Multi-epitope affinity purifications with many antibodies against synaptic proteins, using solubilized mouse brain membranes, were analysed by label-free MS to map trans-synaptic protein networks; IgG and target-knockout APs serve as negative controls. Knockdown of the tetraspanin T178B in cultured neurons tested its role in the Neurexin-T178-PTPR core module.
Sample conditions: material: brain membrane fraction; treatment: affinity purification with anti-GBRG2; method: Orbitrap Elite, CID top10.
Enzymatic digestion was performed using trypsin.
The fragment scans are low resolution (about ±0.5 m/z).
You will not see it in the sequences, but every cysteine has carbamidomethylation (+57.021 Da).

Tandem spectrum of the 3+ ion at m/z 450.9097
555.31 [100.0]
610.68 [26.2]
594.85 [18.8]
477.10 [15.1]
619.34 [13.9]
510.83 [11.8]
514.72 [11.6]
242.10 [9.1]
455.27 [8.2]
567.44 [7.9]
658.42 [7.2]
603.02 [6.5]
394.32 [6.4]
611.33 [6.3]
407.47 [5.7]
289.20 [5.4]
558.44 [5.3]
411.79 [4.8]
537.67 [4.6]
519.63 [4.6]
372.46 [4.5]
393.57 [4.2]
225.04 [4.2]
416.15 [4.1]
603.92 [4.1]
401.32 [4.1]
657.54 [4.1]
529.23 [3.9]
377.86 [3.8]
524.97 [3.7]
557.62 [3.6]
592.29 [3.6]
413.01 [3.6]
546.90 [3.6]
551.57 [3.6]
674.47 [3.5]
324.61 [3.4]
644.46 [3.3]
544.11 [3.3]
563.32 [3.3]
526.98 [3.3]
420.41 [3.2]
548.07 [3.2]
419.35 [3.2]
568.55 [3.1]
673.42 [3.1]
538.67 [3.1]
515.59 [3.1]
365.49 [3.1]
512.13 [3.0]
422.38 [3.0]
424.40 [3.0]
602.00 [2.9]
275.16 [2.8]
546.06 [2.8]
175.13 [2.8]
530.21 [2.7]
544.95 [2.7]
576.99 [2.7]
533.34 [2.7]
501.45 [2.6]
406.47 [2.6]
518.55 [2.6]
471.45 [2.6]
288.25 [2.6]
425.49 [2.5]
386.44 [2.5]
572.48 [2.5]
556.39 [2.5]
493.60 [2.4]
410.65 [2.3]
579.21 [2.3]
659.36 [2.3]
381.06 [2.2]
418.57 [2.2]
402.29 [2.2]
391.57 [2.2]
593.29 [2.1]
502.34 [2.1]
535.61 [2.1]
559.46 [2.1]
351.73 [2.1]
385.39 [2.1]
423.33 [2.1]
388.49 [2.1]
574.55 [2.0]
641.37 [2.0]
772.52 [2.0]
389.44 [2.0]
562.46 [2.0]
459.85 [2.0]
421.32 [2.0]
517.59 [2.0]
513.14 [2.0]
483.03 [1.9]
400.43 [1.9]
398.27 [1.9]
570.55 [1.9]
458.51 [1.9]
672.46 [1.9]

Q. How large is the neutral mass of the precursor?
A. A neutral mass of 1349.707 Da follows from (m/z − 1.00728) × 3.

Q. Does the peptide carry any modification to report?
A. None.

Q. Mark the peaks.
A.
- y1, 175.13
- y2, 288.25
- y3, 401.32
- y5, 644.46
- y6, 772.52
- y7 2+, 455.27
- y9 2+, 555.31
- y10 2+, 619.34
- b2, 242.10
- b5, 579.21
- y8-H2O 2+, 510.83
- y10-H2O 2+ or y10-NH3 2+, 610.68

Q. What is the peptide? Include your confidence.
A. LQAEHQDQLLR, probability 0.99

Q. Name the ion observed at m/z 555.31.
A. The peak at m/z 555.31 belongs to y9 2+, i.e. the last 9 residues (AEHQDQLLR), charge 2+.

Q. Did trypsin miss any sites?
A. It has none.